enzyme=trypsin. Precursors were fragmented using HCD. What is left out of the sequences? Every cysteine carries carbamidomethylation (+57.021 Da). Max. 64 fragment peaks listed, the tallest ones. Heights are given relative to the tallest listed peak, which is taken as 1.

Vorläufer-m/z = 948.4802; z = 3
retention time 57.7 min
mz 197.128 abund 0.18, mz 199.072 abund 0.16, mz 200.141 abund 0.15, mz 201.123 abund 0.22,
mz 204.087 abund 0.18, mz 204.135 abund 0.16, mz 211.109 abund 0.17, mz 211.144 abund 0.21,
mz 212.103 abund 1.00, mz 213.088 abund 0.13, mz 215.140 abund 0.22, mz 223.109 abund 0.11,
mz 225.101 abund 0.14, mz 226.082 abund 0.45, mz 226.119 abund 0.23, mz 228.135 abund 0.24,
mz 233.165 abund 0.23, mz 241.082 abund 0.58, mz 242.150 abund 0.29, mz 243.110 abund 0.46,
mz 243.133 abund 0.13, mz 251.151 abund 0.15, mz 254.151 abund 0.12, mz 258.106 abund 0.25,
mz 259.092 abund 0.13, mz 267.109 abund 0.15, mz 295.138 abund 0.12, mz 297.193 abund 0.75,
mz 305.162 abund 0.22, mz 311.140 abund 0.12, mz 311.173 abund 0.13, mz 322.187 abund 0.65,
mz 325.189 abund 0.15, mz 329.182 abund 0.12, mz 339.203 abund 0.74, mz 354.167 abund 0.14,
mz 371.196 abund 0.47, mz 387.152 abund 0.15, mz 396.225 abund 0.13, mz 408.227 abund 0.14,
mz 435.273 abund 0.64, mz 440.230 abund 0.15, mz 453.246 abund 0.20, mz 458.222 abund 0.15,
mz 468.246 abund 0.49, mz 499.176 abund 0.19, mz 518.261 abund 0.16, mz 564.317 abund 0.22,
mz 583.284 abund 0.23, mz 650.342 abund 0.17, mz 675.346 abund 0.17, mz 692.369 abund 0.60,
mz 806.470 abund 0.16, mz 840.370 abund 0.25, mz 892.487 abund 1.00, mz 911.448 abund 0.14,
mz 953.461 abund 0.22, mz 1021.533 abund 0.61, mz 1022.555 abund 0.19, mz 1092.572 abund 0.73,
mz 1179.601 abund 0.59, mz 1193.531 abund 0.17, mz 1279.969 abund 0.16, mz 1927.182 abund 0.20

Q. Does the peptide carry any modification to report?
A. The answer is no.

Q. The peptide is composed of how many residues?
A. Residues: 25.

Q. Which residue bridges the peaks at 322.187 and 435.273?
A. The peaks are 113.086 apart, matching leucine or isoleucine (L/I) with residue mass 113.084.

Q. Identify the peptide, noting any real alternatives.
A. GGPLQEEEIWAVLNQSAESLQELFR, 99%

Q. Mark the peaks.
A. 322.19: y2; 435.27: y3; 564.32: y4; 692.37: y5; 892.49: y7; 1021.53: y8; 1092.57: y9; 1179.60: y10; 212.10: b3; 325.19: b4; 453.25: b5; 840.37: b8; 953.46: b9; 305.16: y2-NH3; 675.35: y5-NH3; 1193.53: b11-NH3; 297.19: a4; 200.14: internal LN-CO; 201.12: internal SL; 211.14: internal PL; 215.14: internal EI-CO; 228.14: internal LN; 241.08: internal EE-H2O; 242.15: internal LQ; 243.11: internal NQ; 243.13: internal EI; 258.11: internal QE; 259.09: internal EE; 311.17: internal SLQ-H2O; 329.18: internal SLQ; 339.20: internal PLQ; 387.15: internal QEE; 396.23: internal GPLQ; 458.22: internal ESLQ; 468.25: internal PLQE; 518.26: internal QELF

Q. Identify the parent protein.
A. Tyrosine-protein phosphatase non-receptor type 13 (PTPN13, Q12923), residues 13 to 37.

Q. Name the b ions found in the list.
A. b3, b4, b5, b8 and b9.

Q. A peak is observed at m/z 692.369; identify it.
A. The m/z 692.369 peak is y5, meaning the last 5 residues (QELFR), charge 1+.

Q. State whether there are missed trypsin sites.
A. Count: 0.